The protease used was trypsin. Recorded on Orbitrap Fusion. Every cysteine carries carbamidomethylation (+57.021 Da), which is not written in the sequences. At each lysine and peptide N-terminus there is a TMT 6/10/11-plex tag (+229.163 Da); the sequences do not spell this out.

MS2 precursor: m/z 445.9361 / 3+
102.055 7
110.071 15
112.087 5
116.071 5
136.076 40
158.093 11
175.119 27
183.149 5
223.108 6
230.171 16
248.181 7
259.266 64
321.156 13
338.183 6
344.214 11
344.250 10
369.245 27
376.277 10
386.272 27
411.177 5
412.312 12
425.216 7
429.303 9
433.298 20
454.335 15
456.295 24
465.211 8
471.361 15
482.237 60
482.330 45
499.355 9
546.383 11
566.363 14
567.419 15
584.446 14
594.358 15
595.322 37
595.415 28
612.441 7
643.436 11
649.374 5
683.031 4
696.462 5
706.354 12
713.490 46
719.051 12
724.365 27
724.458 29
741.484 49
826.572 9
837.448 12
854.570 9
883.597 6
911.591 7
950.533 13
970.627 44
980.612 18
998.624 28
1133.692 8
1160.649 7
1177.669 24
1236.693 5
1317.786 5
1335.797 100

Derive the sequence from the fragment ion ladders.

A neutral mass of 1334.786 Da follows from the precursor at m/z 445.9361 with charge 3+.

y series, C-terminal end first, starting from the mass of water plus a proton (19.018):
y1 175.119: +156.101 = R
y2 338.183: +163.064 = Y
y3 425.216: +87.033 = S
y4 482.237: +57.021 = G
y5 595.322: +113.085 = L/I
y6 724.365: +129.043 = E
y7 837.448: +113.083 = L/I
y8 950.533: +113.085 = L/I
Interval from the last y ion to the full peptide (MH+): 385.26 = R with the terminal +229.16

b ions in order from the N-terminus, measured from a proton (1.007):
b1 386.272: +385.265 = R with the terminal +229.16
b2 499.355: +113.083 = L/I
b3 612.441: +113.086 = L/I
b4 741.484: +129.043 = E
b5 854.570: +113.086 = L/I
b6 911.591: +57.021 = G
b7 998.624: +87.033 = S
Difference between MH+ less water and the last b ion: 319.16 = a gap (could be R + Y, in either order)

Result: RLIEIGSYR, 1334.787 Da (calculated). The mass differences alone cannot distinguish L from I.

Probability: 0.99
Matched peaks: 102.055 = imm E | 112.087 = imm R-NH3 | 136.076 = imm Y | 158.093 = y1-NH3 | 175.119 = y1 | 230.171 = whole tag | 321.156 = y2-NH3 | 338.183 = y2 | 386.272 = b1 | 425.216 = y3 | 456.295 = b6^2+ | 465.211 = y4-NH3 | 471.361 = a2 | 482.237 = y4 | 482.330 = b2-NH3 | 499.355 = b2 | 584.446 = a3 | 595.322 = y5 | 595.415 = b3-NH3 | 612.441 = b3 | 706.354 = y6-H2O | 713.490 = a4 | 724.365 = y6 | 724.458 = b4-NH3 | 741.484 = b4 | 826.572 = a5 | 837.448 = y7 | 854.570 = b5 | 883.597 = a6 | 911.591 = b6 | 950.533 = y8 | 970.627 = a7 | 980.612 = b7-H2O | 998.624 = b7 | 1335.797 = prec